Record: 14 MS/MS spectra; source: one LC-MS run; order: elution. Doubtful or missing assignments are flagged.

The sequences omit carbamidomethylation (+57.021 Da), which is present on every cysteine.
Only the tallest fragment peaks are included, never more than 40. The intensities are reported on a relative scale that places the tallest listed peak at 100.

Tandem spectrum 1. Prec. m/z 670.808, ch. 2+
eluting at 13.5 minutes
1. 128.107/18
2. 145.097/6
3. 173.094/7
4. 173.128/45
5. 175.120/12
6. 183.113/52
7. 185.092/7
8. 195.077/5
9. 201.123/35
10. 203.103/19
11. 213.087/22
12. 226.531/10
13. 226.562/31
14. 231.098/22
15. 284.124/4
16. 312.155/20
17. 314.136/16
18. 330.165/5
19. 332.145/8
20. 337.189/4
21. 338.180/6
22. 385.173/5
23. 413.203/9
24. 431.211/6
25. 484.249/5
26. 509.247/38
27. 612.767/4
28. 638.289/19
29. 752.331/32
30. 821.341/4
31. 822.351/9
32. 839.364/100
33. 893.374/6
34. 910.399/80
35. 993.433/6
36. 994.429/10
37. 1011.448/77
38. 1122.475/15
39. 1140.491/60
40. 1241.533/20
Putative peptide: VTETASNEGNYR (high)
Formula: C54H85N17O23
Bonds covered: 10 of 11
Neutral mass: 1339.601 Da
Annotation:
1. 128.107/18 ?
2. 145.097/6 internal TA-CO
3. 173.094/7 internal TA
4. 173.128/45 a(2)+
5. 175.120/12 y(1)+
6. 183.113/52 b(2)-H2O+
7. 185.092/7 ?
8. 195.077/5 ?
9. 201.123/35 b(2)+
10. 203.103/19 internal TE-CO
11. 213.087/22 internal TE-H2O
12. 226.531/10 ?
13. 226.562/31 ?
14. 231.098/22 internal TE
15. 284.124/4 ?
16. 312.155/20 b(3)-H2O+
17. 314.136/16 internal TET-H2O
18. 330.165/5 b(3)+
19. 332.145/8 internal TET
20. 337.189/4 ?
21. 338.180/6 y(2)+
22. 385.173/5 ?
23. 413.203/9 b(4)-H2O+
24. 431.211/6 b(4)+
25. 484.249/5 ?
26. 509.247/38 y(4)+
27. 612.767/4 ?
28. 638.289/19 y(5)+
29. 752.331/32 y(6)+
30. 821.341/4 ?
31. 822.351/9 ?
32. 839.364/100 y(7)+
33. 893.374/6 y(8)-NH3+
34. 910.399/80 y(8)+
35. 993.433/6 y(9)-H2O+
36. 994.429/10 y(9)-NH3+
37. 1011.448/77 y(9)+
38. 1122.475/15 y(10)-H2O+
39. 1140.491/60 y(10)+
40. 1241.533/20 y(11)+

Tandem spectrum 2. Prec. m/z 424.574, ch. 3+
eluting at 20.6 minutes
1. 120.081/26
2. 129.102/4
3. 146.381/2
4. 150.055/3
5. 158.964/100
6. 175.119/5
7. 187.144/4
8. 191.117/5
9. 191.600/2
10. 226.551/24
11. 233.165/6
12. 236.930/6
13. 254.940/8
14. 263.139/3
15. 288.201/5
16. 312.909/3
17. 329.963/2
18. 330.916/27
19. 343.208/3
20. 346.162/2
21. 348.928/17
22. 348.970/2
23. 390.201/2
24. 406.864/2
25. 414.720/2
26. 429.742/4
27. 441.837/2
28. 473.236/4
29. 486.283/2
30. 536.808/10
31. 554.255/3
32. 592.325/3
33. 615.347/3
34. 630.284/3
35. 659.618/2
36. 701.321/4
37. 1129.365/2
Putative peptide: AQTLSRPTELR (fairly high)
Formula: C53H94N18O18
Bonds covered: 6 of 10
Source protein: UDENN domain-containing protein (FOMPIDRAFT_1156204, S8FW86)
Neutral mass: 1270.700 Da
Annotation:
1. 120.081/26 ?
2. 129.102/4 ?
3. 146.381/2 ?
4. 150.055/3 ?
5. 158.964/100 ?
6. 175.119/5 y(1)+
7. 187.144/4 ?
8. 191.117/5 ?
9. 191.600/2 ?
10. 226.551/24 ?
11. 233.165/6 ?
12. 236.930/6 ?
13. 254.940/8 ?
14. 263.139/3 ?
15. 288.201/5 y(2)+
16. 312.909/3 ?
17. 329.963/2 ?
18. 330.916/27 ?
19. 343.208/3 ?
20. 346.162/2 ?
21. 348.928/17 ?
22. 348.970/2 ?
23. 390.201/2 ?
24. 406.864/2 ?
25. 414.720/2 ?
26. 429.742/4 y(7)++
27. 441.837/2 ?
28. 473.236/4 ?
29. 486.283/2 y(8)++
30. 536.808/10 y(9)++
31. 554.255/3 ?
32. 592.325/3 y(10)-NH3++
33. 615.347/3 y(5)+
34. 630.284/3 ?
35. 659.618/2 ?
36. 701.321/4 ?
37. 1129.365/2 ?

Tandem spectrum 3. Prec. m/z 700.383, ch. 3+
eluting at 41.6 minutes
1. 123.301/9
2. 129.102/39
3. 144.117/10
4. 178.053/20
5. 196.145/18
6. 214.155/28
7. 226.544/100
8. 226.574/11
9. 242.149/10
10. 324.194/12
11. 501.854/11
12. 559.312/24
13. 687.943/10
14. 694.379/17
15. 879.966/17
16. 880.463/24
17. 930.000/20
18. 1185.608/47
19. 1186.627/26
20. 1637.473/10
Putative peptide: QIVSGSTLKPSGTVANPDSLK (low)
Neutral mass: 2098.127 Da
Annotation:
1. 123.301/9 ?
2. 129.102/39 y(1)-H2O+
3. 144.117/10 ?
4. 178.053/20 ?
5. 196.145/18 ?
6. 214.155/28 a(2)+
7. 226.544/100 ?
8. 226.574/11 ?
9. 242.149/10 b(2)+
10. 324.194/12 b(3)-NH3+
11. 501.854/11 ?
12. 559.312/24 y(5)+
13. 687.943/10 ?
14. 694.379/17 prec-H2O+++
15. 879.966/17 y(18)++
16. 880.463/24 y(18)++ 13C
17. 930.000/20 ?
18. 1185.608/47 y(12)+
19. 1186.627/26 ?
20. 1637.473/10 ?

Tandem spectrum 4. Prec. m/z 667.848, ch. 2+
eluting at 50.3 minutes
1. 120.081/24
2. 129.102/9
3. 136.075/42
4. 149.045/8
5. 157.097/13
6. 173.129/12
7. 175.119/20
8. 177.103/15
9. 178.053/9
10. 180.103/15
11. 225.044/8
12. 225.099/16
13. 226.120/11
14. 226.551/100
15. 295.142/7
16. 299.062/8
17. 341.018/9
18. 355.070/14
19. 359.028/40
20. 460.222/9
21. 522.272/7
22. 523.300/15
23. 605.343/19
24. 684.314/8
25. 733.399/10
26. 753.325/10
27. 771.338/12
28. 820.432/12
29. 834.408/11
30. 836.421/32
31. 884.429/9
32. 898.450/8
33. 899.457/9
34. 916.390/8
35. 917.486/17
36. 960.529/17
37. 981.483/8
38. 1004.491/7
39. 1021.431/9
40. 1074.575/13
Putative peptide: IM[Oxidation]NPAFSAAQLR (fairly high)
Formula: C58H95N17O17S
Bonds covered: 3 of 11
Source protein: Cytochrome P450 (FOMPIDRAFT_1033094, S8DQQ5)
Neutral mass: 1333.681 Da
Annotation:
1. 120.081/24 imm. F
2. 129.102/9 ?
3. 136.075/42 ?
4. 149.045/8 ?
5. 157.097/13 ?
6. 173.129/12 ?
7. 175.119/20 y(1)+
8. 177.103/15 ?
9. 178.053/9 ?
10. 180.103/15 ?
11. 225.044/8 ?
12. 225.099/16 ?
13. 226.120/11 ?
14. 226.551/100 ?
15. 295.142/7 ?
16. 299.062/8 ?
17. 341.018/9 ?
18. 355.070/14 ?
19. 359.028/40 ?
20. 460.222/9 ?
21. 522.272/7 ?
22. 523.300/15 ?
23. 605.343/19 ?
24. 684.314/8 ?
25. 733.399/10 ?
26. 753.325/10 ?
27. 771.338/12 ?
28. 820.432/12 ?
29. 834.408/11 ?
30. 836.421/32 ?
31. 884.429/9 ?
32. 898.450/8 ?
33. 899.457/9 ?
34. 916.390/8 ?
35. 917.486/17 ?
36. 960.529/17 y(9)+
37. 981.483/8 ?
38. 1004.491/7 ?
39. 1021.431/9 ?
40. 1074.575/13 y(10)+
Further peaks fit a co-eluting peptide: SHPQYASYSPSQFISM[Oxidation]R, charge 3, m/z 667.97; its peaks: 225.099 is b(2)+, 522.272 is y(4)+, 684.314 is b(6)+, 771.338 is b(7)+, 884.429 is y(7)+, 981.483 is y(8)+, 1021.431 is b(9)+

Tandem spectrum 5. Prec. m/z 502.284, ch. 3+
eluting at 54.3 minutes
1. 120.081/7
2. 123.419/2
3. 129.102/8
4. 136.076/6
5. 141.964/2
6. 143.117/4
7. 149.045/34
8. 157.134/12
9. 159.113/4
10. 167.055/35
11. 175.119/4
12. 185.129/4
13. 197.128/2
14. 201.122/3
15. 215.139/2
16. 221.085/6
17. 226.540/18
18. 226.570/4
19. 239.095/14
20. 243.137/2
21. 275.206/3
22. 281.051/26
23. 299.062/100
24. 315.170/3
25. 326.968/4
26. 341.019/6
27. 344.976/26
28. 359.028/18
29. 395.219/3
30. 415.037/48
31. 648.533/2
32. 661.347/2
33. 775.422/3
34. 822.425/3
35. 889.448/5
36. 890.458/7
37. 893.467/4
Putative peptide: AISVQLAEFDGVKK (fairly high)
Formula: C68H113N17O21
Bonds covered: 4 of 13
Neutral mass: 1503.830 Da
Annotation:
1. 120.081/7 imm. F
2. 123.419/2 ?
3. 129.102/8 y(1)-H2O+
4. 136.076/6 ?
5. 141.964/2 ?
6. 143.117/4 ?
7. 149.045/34 ?
8. 157.134/12 a(2)+
9. 159.113/4 ?
10. 167.055/35 ?
11. 175.119/4 ?
12. 185.129/4 b(2)+
13. 197.128/2 ?
14. 201.122/3 ?
15. 215.139/2 ?
16. 221.085/6 ?
17. 226.540/18 ?
18. 226.570/4 ?
19. 239.095/14 ?
20. 243.137/2 ?
21. 275.206/3 y(2)+
22. 281.051/26 ?
23. 299.062/100 ?
24. 315.170/3 ?
25. 326.968/4 ?
26. 341.019/6 ?
27. 344.976/26 ?
28. 359.028/18 ?
29. 395.219/3 ?
30. 415.037/48 ?
31. 648.533/2 ?
32. 661.347/2 ?
33. 775.422/3 ?
34. 822.425/3 y(7)+
35. 889.448/5 ?
36. 890.458/7 ?
37. 893.467/4 y(8)+

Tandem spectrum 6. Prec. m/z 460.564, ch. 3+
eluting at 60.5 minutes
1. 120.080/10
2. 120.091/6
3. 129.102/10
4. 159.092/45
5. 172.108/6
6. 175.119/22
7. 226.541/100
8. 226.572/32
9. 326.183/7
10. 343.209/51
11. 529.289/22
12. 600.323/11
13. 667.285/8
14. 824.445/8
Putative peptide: DKMYELAWPAR (high)
Formula: C63H94N16O17S
Bonds covered: 4 of 10
Source protein: Uncharacterized protein (FOMPIDRAFT_161733, S8FP49)
Neutral mass: 1378.670 Da
Annotation:
1. 120.080/10 ?
2. 120.091/6 ?
3. 129.102/10 ?
4. 159.092/45 imm. W
5. 172.108/6 y(3)++
6. 175.119/22 y(1)+
7. 226.541/100 ?
8. 226.572/32 ?
9. 326.183/7 y(3)-NH3+
10. 343.209/51 y(3)+
11. 529.289/22 y(4)+
12. 600.323/11 y(5)+
13. 667.285/8 ?
14. 824.445/8 y(7)-H2O+

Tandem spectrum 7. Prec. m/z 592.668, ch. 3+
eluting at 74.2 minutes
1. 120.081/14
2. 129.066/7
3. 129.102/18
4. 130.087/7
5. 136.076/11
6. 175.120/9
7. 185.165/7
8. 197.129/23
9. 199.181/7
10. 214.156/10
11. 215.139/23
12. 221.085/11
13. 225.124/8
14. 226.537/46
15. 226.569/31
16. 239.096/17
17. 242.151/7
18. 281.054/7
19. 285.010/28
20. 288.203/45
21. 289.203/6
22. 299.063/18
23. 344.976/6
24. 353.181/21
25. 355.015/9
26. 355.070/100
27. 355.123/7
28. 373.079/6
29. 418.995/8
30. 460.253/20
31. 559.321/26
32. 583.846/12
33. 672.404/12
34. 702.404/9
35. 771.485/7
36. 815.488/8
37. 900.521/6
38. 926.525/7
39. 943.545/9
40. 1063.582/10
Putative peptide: EIQLTKYEVLVGDIR (high)
Formula: C80H134N20O25
Bonds covered: 8 of 14
Source protein: Chitin-binding type-3 domain-containing protein (FOMPIDRAFT_159093, S8EQV6)
Neutral mass: 1774.982 Da
Annotation:
1. 120.081/14 ?
2. 129.066/7 ?
3. 129.102/18 ?
4. 130.087/7 ?
5. 136.076/11 imm. Y
6. 175.120/9 y(1)+
7. 185.165/7 ?
8. 197.129/23 ?
9. 199.181/7 ?
10. 214.156/10 ?
11. 215.139/23 a(2)+
12. 221.085/11 ?
13. 225.124/8 b(2)-H2O+
14. 226.537/46 ?
15. 226.569/31 ?
16. 239.096/17 ?
17. 242.151/7 ?
18. 281.054/7 ?
19. 285.010/28 ?
20. 288.203/45 y(2)+
21. 289.203/6 ?
22. 299.063/18 ?
23. 344.976/6 ?
24. 353.181/21 b(3)-H2O+
25. 355.015/9 ?
26. 355.070/100 ?
27. 355.123/7 ?
28. 373.079/6 ?
29. 418.995/8 ?
30. 460.253/20 y(4)+
31. 559.321/26 y(5)+
32. 583.846/12 ?
33. 672.404/12 y(6)+
34. 702.404/9 ?
35. 771.485/7 y(7)+
36. 815.488/8 ?
37. 900.521/6 y(8)+
38. 926.525/7 ?
39. 943.545/9 ?
40. 1063.582/10 y(9)+

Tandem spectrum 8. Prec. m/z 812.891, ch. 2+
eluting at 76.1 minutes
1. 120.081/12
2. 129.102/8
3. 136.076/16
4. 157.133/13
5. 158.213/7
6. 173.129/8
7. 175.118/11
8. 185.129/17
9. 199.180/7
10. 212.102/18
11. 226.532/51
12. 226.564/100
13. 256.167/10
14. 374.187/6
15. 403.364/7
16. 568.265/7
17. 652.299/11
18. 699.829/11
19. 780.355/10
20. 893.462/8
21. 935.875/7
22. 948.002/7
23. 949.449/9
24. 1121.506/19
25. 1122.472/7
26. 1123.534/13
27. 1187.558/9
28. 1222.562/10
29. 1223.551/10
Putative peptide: IAAFTGDWQFESPR (fairly high)
Formula: C75H105N19O22
Bonds covered: 6 of 13
Source protein: Carboxylic ester hydrolase (FOMPIDRAFT_1038943, S8DKC7)
Neutral mass: 1623.767 Da
Annotation:
1. 120.081/12 imm. F
2. 129.102/8 ?
3. 136.076/16 ?
4. 157.133/13 a(2)+
5. 158.213/7 ?
6. 173.129/8 ?
7. 175.118/11 y(1)+
8. 185.129/17 b(2)+
9. 199.180/7 ?
10. 212.102/18 ?
11. 226.532/51 ?
12. 226.564/100 ?
13. 256.167/10 b(3)+
14. 374.187/6 ?
15. 403.364/7 ?
16. 568.265/7 ?
17. 652.299/11 ?
18. 699.829/11 ?
19. 780.355/10 ?
20. 893.462/8 ?
21. 935.875/7 ?
22. 948.002/7 ?
23. 949.449/9 y(7)+
24. 1121.506/19 y(9)+
25. 1122.472/7 ?
26. 1123.534/13 ?
27. 1187.558/9 ?
28. 1222.562/10 y(10)+
29. 1223.551/10 ?

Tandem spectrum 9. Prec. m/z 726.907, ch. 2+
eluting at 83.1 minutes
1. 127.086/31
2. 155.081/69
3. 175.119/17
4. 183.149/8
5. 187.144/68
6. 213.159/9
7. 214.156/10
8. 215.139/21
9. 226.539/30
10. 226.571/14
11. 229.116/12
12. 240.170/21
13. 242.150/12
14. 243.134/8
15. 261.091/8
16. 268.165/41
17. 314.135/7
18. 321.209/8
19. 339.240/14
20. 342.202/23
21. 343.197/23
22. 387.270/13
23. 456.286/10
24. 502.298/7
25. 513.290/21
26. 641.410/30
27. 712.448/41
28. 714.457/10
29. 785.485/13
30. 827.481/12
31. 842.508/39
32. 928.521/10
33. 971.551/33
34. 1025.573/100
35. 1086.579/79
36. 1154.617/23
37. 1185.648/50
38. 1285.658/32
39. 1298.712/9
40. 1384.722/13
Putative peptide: GPIVDEGALVDVLR (high)
Formula: C64H109N17O21
Bonds covered: 10 of 13
Source protein: D-isomer specific 2-hydroxyacid dehydrogenase NAD-binding domain-containing protein (FOMPIDRAFT_51222, S8EL00)
Neutral mass: 1451.799 Da
Annotation:
1. 127.086/31 a(2)+
2. 155.081/69 b(2)+
3. 175.119/17 y(1)+
4. 183.149/8 ?
5. 187.144/68 ?
6. 213.159/9 internal IV
7. 214.156/10 ?
8. 215.139/21 ?
9. 226.539/30 ?
10. 226.571/14 ?
11. 229.116/12 ?
12. 240.170/21 a(3)+
13. 242.150/12 internal GAL
14. 243.134/8 ?
15. 261.091/8 ?
16. 268.165/41 b(3)+
17. 314.135/7 ?
18. 321.209/8 ?
19. 339.240/14 ?
20. 342.202/23 ?
21. 343.197/23 ?
22. 387.270/13 y(3)+
23. 456.286/10 ?
24. 502.298/7 y(4)+
25. 513.290/21 ?
26. 641.410/30 ?
27. 712.448/41 ?
28. 714.457/10 y(6)+
29. 785.485/13 y(7)+
30. 827.481/12 ?
31. 842.508/39 y(8)+
32. 928.521/10 ?
33. 971.551/33 y(9)+
34. 1025.573/100 ?
35. 1086.579/79 y(10)+
36. 1154.617/23 ?
37. 1185.648/50 y(11)+
38. 1285.658/32 ?
39. 1298.712/9 ?
40. 1384.722/13 ?
Further peaks fit a co-eluting peptide: TIQLVELVMEPTDAPGALKR, charge 3, m/z 727.74; its peaks: 215.139 is b(2)+, 343.197 is b(3)+, 641.410 is y(6)+, 712.448 is y(7)+, 928.521 is y(9)+, 1025.573 is y(10)+, 1154.617 is y(11)+, 1285.658 is y(12)+, 1384.722 is y(13)+

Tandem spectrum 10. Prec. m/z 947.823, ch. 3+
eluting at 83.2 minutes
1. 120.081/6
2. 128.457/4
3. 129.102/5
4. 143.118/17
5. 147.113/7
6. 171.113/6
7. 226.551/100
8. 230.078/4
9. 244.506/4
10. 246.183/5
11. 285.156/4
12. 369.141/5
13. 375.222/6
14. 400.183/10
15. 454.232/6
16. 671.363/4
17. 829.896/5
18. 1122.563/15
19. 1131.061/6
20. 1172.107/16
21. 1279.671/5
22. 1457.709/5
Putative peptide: GINDVVYEQRPIPDISDDEVLVEVK (fairly high)
Formula: C125H201N31O44
Bonds covered: 8 of 24
Source protein: Enoyl reductase (ER) domain-containing protein (FOMPIDRAFT_1022297, S8FR83)
Neutral mass: 2840.447 Da
Annotation:
1. 120.081/6 ?
2. 128.457/4 ?
3. 129.102/5 y(1)-H2O+
4. 143.118/17 a(2)+
5. 147.113/7 y(1)+
6. 171.113/6 b(2)+
7. 226.551/100 ?
8. 230.078/4 ?
9. 244.506/4 ?
10. 246.183/5 y(2)+
11. 285.156/4 b(3)+
12. 369.141/5 ?
13. 375.222/6 y(3)+
14. 400.183/10 b(4)+
15. 454.232/6 ?
16. 671.363/4 ?
17. 829.896/5 ?
18. 1122.563/15 y(19)++
19. 1131.061/6 ?
20. 1172.107/16 y(20)++
21. 1279.671/5 ?
22. 1457.709/5 ?

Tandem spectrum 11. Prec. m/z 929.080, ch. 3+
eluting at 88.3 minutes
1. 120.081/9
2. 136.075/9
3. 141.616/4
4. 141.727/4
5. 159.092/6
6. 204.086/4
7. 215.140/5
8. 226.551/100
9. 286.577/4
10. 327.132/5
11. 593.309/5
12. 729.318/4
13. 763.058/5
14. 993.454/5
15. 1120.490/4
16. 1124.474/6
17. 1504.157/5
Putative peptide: ELGENWSDKPNDYLMWVM[Oxidation]DEAAR (low); alternatively ELGENWSDKPNDYLM[Oxidation]WVMDEAAR (very low)
The fragments leave the site open.
Neutral mass: 2784.218 Da
Annotation (best match):
1. 120.081/9 ?
2. 136.075/9 imm. Y
3. 141.616/4 ?
4. 141.727/4 ?
5. 159.092/6 imm. W
6. 204.086/4 ?
7. 215.140/5 a(2)+
8. 226.551/100 ?
9. 286.577/4 ?
10. 327.132/5 ?
11. 593.309/5 ?
12. 729.318/4 b(6)+
13. 763.058/5 ?
14. 993.454/5 y(8)+
15. 1120.490/4 ?
16. 1124.474/6 y(9)+
17. 1504.157/5 ?

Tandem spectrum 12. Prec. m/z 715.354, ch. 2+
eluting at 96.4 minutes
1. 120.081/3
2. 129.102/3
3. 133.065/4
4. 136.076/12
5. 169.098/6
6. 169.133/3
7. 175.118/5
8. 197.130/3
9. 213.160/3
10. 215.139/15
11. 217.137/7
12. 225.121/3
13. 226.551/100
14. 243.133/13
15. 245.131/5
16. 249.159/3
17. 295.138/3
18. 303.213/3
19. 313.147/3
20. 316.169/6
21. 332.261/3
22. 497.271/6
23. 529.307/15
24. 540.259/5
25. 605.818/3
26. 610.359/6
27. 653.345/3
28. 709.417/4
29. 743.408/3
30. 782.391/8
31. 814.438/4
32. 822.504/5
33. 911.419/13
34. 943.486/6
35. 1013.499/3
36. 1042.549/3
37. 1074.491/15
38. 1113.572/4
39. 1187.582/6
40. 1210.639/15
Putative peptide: ELLYEEIMSFR (high)
Formula: C65H100N14O20S
Bonds covered: 7 of 10
Neutral mass: 1428.693 Da
Annotation:
1. 120.081/3 imm. F
2. 129.102/3 ?
3. 133.065/4 ?
4. 136.076/12 imm. Y
5. 169.098/6 ?
6. 169.133/3 ?
7. 175.118/5 y(1)+
8. 197.130/3 ?
9. 213.160/3 ?
10. 215.139/15 a(2)+
11. 217.137/7 ?
12. 225.121/3 b(2)-H2O+
13. 226.551/100 ?
14. 243.133/13 b(2)+
15. 245.131/5 ?
16. 249.159/3 ?
17. 295.138/3 ?
18. 303.213/3 ?
19. 313.147/3 ?
20. 316.169/6 ?
21. 332.261/3 ?
22. 497.271/6 ?
23. 529.307/15 ?
24. 540.259/5 y(4)+
25. 605.818/3 ?
26. 610.359/6 ?
27. 653.345/3 y(5)+
28. 709.417/4 ?
29. 743.408/3 ?
30. 782.391/8 y(6)+
31. 814.438/4 ?
32. 822.504/5 ?
33. 911.419/13 y(7)+
34. 943.486/6 ?
35. 1013.499/3 ?
36. 1042.549/3 ?
37. 1074.491/15 y(8)+
38. 1113.572/4 ?
39. 1187.582/6 y(9)+
40. 1210.639/15 ?

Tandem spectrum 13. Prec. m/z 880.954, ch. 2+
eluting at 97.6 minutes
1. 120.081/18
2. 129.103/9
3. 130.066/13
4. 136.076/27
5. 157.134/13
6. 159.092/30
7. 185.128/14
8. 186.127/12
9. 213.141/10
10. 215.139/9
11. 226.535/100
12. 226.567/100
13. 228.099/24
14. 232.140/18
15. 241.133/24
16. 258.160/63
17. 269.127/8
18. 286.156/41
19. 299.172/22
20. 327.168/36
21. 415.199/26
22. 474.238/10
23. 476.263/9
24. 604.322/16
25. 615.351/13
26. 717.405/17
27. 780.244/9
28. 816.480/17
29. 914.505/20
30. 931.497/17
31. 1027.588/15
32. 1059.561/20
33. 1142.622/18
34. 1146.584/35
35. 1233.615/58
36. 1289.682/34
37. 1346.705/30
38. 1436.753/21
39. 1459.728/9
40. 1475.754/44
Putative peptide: WVELSSQDVLQMLGR (high)
Formula: C77H125N21O24S
Bonds covered: 11 of 14
Neutral mass: 1759.893 Da
Annotation:
1. 120.081/18 ?
2. 129.103/9 ?
3. 130.066/13 ?
4. 136.076/27 ?
5. 157.134/13 ?
6. 159.092/30 imm. W
7. 185.128/14 ?
8. 186.127/12 ?
9. 213.141/10 ?
10. 215.139/9 ?
11. 226.535/100 ?
12. 226.567/100 ?
13. 228.099/24 ?
14. 232.140/18 y(2)+
15. 241.133/24 ?
16. 258.160/63 a(2)+
17. 269.127/8 ?
18. 286.156/41 b(2)+
19. 299.172/22 ?
20. 327.168/36 ?
21. 415.199/26 b(3)+
22. 474.238/10 ?
23. 476.263/9 y(4)+
24. 604.322/16 y(5)+
25. 615.351/13 ?
26. 717.405/17 y(6)+
27. 780.244/9 ?
28. 816.480/17 y(7)+
29. 914.505/20 ?
30. 931.497/17 y(8)+
31. 1027.588/15 ?
32. 1059.561/20 y(9)+
33. 1142.622/18 ?
34. 1146.584/35 y(10)+
35. 1233.615/58 y(11)+
36. 1289.682/34 ?
37. 1346.705/30 y(12)+
38. 1436.753/21 ?
39. 1459.728/9 ?
40. 1475.754/44 y(13)+

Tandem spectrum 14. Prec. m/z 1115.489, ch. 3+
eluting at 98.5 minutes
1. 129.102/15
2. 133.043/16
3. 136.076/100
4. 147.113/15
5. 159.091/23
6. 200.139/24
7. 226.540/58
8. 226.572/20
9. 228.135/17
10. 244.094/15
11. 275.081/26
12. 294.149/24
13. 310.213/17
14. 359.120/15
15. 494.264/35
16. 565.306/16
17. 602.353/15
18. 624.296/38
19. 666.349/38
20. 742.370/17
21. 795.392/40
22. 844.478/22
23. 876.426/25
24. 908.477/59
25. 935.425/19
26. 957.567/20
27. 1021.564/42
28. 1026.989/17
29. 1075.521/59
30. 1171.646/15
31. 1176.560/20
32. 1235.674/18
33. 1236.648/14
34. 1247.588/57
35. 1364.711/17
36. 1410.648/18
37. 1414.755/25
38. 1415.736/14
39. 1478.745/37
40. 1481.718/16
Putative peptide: TCQDYPGSFQNEALDAETFQNWGFDYLK (low)
Neutral mass: 3343.445 Da
Annotation:
1. 129.102/15 y(1)-H2O+
2. 133.043/16 imm. C(cam)
3. 136.076/100 imm. Y
4. 147.113/15 y(1)+
5. 159.091/23 imm. W
6. 200.139/24 ?
7. 226.540/58 ?
8. 226.572/20 ?
9. 228.135/17 ?
10. 244.094/15 ?
11. 275.081/26 ?
12. 294.149/24 ?
13. 310.213/17 ?
14. 359.120/15 ?
15. 494.264/35 ?
16. 565.306/16 ?
17. 602.353/15 ?
18. 624.296/38 ?
19. 666.349/38 ?
20. 742.370/17 y(6)+
21. 795.392/40 ?
22. 844.478/22 ?
23. 876.426/25 ?
24. 908.477/59 ?
25. 935.425/19 ?
26. 957.567/20 ?
27. 1021.564/42 ?
28. 1026.989/17 ?
29. 1075.521/59 ?
30. 1171.646/15 ?
31. 1176.560/20 ?
32. 1235.674/18 ?
33. 1236.648/14 ?
34. 1247.588/57 ?
35. 1364.711/17 ?
36. 1410.648/18 ?
37. 1414.755/25 ?
38. 1415.736/14 ?
39. 1478.745/37 ?
40. 1481.718/16 ?

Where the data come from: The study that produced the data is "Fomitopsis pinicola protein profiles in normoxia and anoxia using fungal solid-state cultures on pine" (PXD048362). The specimen is from Fomitopsis pinicola. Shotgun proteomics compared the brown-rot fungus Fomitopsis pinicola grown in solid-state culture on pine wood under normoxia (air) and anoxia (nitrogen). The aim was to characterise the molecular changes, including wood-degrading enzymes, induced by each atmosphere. The enzyme used for digestion was trypsin. What were the spectra measured on? Orbitrap Exploris 480.